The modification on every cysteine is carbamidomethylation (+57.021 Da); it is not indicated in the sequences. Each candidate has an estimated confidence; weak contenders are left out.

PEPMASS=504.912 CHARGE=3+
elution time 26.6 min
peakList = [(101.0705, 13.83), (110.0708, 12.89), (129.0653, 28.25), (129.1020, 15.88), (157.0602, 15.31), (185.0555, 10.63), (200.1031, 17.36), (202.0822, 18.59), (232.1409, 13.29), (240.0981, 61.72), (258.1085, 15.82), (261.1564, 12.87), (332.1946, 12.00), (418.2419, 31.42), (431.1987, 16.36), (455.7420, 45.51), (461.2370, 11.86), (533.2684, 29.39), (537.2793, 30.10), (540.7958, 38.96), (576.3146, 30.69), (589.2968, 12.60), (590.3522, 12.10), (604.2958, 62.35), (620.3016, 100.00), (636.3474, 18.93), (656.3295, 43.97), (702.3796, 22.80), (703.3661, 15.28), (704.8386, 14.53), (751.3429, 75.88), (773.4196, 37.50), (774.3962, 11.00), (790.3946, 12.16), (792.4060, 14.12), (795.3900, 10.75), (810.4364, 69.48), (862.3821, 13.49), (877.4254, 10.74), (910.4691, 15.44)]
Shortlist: {"SNCAGLHALQEAGGK": 0.99}
Molecular formula: C61H101N21O22S; Explained intensity: 42%; Bonds covered: 10 of 14; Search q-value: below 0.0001; Protein's organism: Toxoplasma gondii; Neutral mass: 1511.714 Da
Fragment assignments: 261.1564 is y(3), 332.1946 is y(4), 461.2370 is y(5), 589.2968 is y(6), 702.3796 is y(7), 773.4196 is y(8), 910.4691 is y(9), 455.7420 is y(9)^2, 540.7958 is y(11)^2, 576.3146 is y(12)^2, 656.3295 is y(13)^2, 202.0822 is b(2), 129.1020 is y(1)-18, 704.8386 is y(14)-17^2, 185.0555 is b(2)-17, 240.0981 is int(EAG-18), 258.1085 is int(EAG), 101.0705 is imm Q, 110.0708 is imm H

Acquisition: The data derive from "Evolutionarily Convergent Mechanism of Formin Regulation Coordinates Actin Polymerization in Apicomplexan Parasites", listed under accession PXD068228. Species of origin: Toxoplasma gondii ME49. enzyme=trypsin. The peptides were measured on Orbitrap Eclipse.